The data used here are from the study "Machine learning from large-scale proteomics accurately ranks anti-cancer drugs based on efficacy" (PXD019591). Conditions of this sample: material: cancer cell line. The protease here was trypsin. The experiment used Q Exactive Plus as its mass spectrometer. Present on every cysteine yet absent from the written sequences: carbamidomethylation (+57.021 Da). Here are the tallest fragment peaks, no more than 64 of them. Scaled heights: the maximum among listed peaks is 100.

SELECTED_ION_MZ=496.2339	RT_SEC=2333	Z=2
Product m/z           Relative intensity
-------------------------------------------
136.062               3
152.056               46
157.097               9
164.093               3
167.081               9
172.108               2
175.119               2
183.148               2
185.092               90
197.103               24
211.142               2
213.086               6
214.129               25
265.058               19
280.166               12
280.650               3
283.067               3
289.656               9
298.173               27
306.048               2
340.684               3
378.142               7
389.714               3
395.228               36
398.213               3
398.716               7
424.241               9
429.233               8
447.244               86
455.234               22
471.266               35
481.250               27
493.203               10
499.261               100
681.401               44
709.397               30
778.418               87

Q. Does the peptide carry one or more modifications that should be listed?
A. Yes, the following: phosphorylation on S8.

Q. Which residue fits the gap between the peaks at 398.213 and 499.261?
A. The difference is 101.048, which corresponds to threonine (T), residue mass 101.048.

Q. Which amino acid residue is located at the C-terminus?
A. The residue is proline (P).

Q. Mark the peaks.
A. b5 at 499.261; y2-H3PO4 at 185.092; b8-H3PO4 at 778.418; p-H3PO4²⁺ at 447.244; a7 at 681.401; y4-H3PO4 at 395.228; a5 at 471.266; b7 at 709.397; y3-H3PO4 at 298.173; b5-H2O at 481.250; b2 at 214.129; b2-NH3 at 197.103; y2-H2O at 265.058; y4 at 493.203; b6-H2O²⁺ at 289.656; y3-H2O at 378.142; y2 at 283.067; b4 at 398.213; b8-H3PO4²⁺ at 389.714; int(PL) at 211.142; int(PL-CO) at 183.148

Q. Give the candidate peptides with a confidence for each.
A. GRPSTPLS(ph)P (confidence 99%)

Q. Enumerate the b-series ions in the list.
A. b2, b4, b5 and b7.

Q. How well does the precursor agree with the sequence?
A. Calculated m/z 496.2341 implies an error of -0.3 ppm.

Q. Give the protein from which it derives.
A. Testis-specific basic protein Y 1 (VCY, O14598), residues 117 to 125.